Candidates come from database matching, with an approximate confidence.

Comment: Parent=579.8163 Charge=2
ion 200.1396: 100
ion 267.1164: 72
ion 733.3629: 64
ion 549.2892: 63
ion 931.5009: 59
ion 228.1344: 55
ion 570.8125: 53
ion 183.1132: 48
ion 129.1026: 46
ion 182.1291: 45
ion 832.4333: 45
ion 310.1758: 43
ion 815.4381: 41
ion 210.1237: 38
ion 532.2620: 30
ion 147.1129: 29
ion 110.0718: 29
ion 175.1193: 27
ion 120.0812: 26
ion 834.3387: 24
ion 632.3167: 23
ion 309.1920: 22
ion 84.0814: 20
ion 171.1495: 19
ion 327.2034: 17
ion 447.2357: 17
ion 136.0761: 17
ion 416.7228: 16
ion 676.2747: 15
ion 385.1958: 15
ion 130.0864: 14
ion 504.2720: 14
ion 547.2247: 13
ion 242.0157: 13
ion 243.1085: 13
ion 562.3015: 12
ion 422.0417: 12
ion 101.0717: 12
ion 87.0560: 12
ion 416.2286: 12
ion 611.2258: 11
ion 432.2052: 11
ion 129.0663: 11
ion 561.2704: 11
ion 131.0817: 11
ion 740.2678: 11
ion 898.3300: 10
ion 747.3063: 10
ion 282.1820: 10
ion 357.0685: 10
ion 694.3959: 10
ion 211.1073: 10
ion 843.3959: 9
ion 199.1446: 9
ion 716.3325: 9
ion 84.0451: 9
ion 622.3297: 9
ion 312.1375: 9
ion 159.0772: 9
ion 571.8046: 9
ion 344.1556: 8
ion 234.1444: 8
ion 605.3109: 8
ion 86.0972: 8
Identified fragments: 147.1129 is y1+ | 310.1758 is y2+ | 447.2357 is y3+ | 632.3167 is y5+ | 733.3629 is y6+ | 832.4333 is y7+ | 416.7228 is y7++ | 931.5009 is y8+ | 228.1344 is b2+ | 327.2034 is b3+ | 129.1026 is y1-H2O+ | 130.0864 is y1-NH3+ | 716.3325 is y6-NH3+ | 210.1237 is b2-H2O+ | 211.1073 is b2-NH3+ | 309.1920 is b3-H2O+ | 694.3959 is b7-H2O+ | 416.2286 is b8-H2O++ | 101.0717 is a1+ | 200.1396 is a2+ | 570.8125 is precursor-H2O++ | 171.1495 is VV-CO internal | 199.1446 is VV internal | 84.0451 is imm Q-NH3 | 84.0814 is imm K-NH3 | 87.0560 is imm N | 110.0718 is imm H | 136.0761 is imm Y
What it could be:
#1 QVVVTANHYK (confident, 99%)
Mods: none | Calculated mass: 1157.6193 Da | Precursor mass error: -1.1 ppm | Backbone bonds with an ion: 7 of 9 | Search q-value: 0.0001 | Protein's organism: Ectocarpus siliculosus | Order not fixed by the main ion series: Q1-V2, A6-N7

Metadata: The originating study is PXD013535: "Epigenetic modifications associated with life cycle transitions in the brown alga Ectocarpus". The sample was taken from Ectocarpus siliculosus. The study surveys histone post-translational modifications in the brown alga Ectocarpus by mass spectrometry of gel-purified histones. It combines this census with ChIP-seq and RNA-seq of sporophyte and gametophyte generations to relate histone marks to generation-biased gene expression. The deposited runs are identification runs. Proteins were proteolysed with trypsin. Acquisition details: instrument Q Exactive HF-X, fragmentation HCD.